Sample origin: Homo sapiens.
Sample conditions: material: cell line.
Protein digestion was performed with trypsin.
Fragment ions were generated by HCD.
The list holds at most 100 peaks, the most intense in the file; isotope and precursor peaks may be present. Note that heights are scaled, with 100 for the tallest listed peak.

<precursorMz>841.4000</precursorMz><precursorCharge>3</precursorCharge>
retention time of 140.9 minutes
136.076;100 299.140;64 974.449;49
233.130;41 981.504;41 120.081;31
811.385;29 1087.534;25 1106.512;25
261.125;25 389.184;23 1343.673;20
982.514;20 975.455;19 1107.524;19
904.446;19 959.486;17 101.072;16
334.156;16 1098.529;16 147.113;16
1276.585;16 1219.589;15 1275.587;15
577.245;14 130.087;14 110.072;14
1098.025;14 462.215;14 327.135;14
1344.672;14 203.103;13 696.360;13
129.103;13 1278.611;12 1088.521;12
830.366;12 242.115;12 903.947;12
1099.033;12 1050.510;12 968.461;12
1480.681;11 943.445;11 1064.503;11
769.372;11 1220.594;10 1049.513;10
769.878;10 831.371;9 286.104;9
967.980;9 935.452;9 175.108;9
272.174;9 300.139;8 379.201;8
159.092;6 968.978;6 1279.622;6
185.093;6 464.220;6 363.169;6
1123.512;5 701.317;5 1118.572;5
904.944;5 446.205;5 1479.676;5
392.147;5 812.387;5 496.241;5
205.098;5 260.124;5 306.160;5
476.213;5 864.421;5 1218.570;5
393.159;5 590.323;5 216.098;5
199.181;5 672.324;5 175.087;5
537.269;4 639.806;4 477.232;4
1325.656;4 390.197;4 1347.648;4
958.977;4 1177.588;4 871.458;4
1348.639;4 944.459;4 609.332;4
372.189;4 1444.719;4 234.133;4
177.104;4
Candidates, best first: {"YYPYQSFQTPQHPSFLFQDK picked at isotope +1": "75%", "YYPYQSFQ[Deamidated]TPQHPSFLFQDK": "10%"}
Source protein: Galectin-3-binding protein (LGALS3BP, Q08380)
Protein positions: 455-474
Protein's organism: Homo sapiens
Neutral mass: 2521.178 Da (M+1 peak)
Explained peaks, taking the likeliest candidate: 101.072: Imm-Q; 110.072: Imm-H; 120.081: Imm-F; 129.103: y1-18; 130.087: y1-17; 136.076: Imm-Y; 147.113: y1; 299.140: a2; 327.135: b2; 363.169: int(QSF); 372.189: y3-18; 389.184: int(PYQ); 390.197: y3; 476.213: int(PYQS); 537.269: y4; 903.947: y15^2; 904.446: y15^2 isotope; 904.944: y15^2 2nd isotope; 958.977: y16-18^2; 959.486: y16-18^2 isotope; 967.980: y16^2; 981.504: y8; 982.514: y8 isotope; 1049.513: y17^2; 1098.025: y18^2; 1098.529: y18^2 isotope; 1099.033: y18^2 2nd isotope; 1118.572: y9; 1275.587: b10; 1276.585: b10 isotope; 1325.656: y11-18; 1343.673: y11; 1344.672: y11 isotope; 1444.719: y12